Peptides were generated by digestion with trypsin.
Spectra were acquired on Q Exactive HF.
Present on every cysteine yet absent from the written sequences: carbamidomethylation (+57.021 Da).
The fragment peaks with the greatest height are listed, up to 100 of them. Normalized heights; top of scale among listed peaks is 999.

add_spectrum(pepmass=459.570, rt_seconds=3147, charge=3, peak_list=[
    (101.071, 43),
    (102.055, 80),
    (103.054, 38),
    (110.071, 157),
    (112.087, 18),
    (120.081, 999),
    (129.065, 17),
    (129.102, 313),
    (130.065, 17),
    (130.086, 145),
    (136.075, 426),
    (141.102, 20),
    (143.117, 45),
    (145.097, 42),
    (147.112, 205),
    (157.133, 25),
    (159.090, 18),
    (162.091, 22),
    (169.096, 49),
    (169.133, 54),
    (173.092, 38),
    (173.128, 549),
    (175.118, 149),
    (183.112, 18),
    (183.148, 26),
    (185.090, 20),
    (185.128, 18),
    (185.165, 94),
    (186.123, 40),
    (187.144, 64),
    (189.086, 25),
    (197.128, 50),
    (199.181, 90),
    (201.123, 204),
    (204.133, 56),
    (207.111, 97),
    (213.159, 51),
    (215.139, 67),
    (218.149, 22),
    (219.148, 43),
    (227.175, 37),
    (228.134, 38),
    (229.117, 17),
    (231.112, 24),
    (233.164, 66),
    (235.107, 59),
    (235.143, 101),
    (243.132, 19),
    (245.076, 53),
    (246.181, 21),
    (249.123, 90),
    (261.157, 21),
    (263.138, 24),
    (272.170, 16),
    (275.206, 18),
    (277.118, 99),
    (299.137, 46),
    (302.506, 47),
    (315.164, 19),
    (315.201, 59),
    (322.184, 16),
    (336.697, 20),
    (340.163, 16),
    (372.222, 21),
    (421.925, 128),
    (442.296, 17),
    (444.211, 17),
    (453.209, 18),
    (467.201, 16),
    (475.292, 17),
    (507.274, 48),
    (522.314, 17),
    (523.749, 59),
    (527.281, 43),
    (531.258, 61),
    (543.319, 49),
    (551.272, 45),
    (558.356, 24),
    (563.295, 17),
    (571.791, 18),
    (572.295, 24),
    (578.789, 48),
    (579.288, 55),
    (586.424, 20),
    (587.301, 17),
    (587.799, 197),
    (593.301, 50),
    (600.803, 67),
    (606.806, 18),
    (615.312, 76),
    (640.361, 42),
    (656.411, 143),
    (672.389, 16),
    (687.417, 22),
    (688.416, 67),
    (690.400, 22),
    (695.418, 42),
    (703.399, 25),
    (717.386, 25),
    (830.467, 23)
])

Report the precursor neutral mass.
Using (m/z − 1.00728) × 3, the mass is 1375.688 Da.

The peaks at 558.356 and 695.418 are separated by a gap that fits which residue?
A residue mass of 137.059, that of histidine (H), matches the observed gap of 137.062.

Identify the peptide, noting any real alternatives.
FSENGFHLLQGK
Est. probability: 99%

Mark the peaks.
imm(Q) 101.071
imm(E) 102.055
imm(H) 110.071
imm(F) 120.081
y1-18 129.102
y1-17 130.086
y1 147.112
y2-18 186.123
y2 204.133
a2 207.111
b2 235.107
y3-17 315.164
y9(2+) 507.274
y5 558.356
y10-17(2+) 563.295
y10(2+) 571.791
y10(2+) 13C 572.295
y11-17(2+) 606.806
y11(2+) 615.312
y6 695.418

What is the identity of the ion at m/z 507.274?
Identity of m/z 507.274: y9(2+) - the last 9 residues (NGFHLLQGK), charge 2+.

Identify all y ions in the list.
y1, y2, y5, y6, y9, y10 and y11.